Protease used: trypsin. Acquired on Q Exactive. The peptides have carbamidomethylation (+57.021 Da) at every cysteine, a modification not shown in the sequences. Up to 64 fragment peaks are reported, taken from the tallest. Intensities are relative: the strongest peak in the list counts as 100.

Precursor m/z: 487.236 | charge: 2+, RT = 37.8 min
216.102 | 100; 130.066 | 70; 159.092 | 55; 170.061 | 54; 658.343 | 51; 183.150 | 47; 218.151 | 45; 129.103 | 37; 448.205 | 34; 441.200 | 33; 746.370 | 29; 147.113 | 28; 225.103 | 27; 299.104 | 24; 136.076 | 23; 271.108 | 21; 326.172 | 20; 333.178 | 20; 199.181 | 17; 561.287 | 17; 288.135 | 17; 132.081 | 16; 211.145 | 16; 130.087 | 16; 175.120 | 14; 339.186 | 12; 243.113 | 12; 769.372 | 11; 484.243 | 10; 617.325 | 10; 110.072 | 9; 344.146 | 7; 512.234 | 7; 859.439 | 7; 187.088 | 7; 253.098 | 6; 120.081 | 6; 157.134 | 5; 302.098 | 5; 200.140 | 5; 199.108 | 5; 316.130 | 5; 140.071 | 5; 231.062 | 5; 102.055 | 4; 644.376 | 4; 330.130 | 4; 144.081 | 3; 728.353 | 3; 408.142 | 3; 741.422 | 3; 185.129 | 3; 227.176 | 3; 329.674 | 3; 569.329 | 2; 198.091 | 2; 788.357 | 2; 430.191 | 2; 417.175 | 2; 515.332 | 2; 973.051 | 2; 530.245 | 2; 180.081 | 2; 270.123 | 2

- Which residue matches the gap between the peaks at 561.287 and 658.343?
  The residue mass of proline (P) is 97.053, which matches the gap of 97.056.

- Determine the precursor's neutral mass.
  A neutral mass of 972.457 Da follows from (m/z − 1.00728) × 2.

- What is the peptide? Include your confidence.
  WEPIDDAK
P(correct): 0.99

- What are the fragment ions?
  159.092 -> imm W; 658.343 -> y6; 218.151 -> y2; 129.103 -> y1-H2O; 448.205 -> y4; 441.200 -> internal PIDD; 147.113 -> y1; 326.172 -> internal PID; 333.178 -> y3; 561.287 -> y5; 288.135 -> a2; 130.087 -> y1-NH3; 769.372 -> y7-H2O; 344.146 -> internal IDD; 512.234 -> internal PIDDA; 302.098 -> internal DDA; 200.140 -> y2-H2O; 316.130 -> b2; 102.055 -> imm E; 329.674 -> y6²⁺; 430.191 -> y4-H2O

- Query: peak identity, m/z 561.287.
  Ion y5 is the peak at m/z 561.287: the last 5 residues (IDDAK), charge 1+.

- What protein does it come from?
  NAD nucleotidase (nadN, A0AAE6ISJ6, Treponema phagedenis), residues 522 to 529.

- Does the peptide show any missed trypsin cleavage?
  The peptide contains none.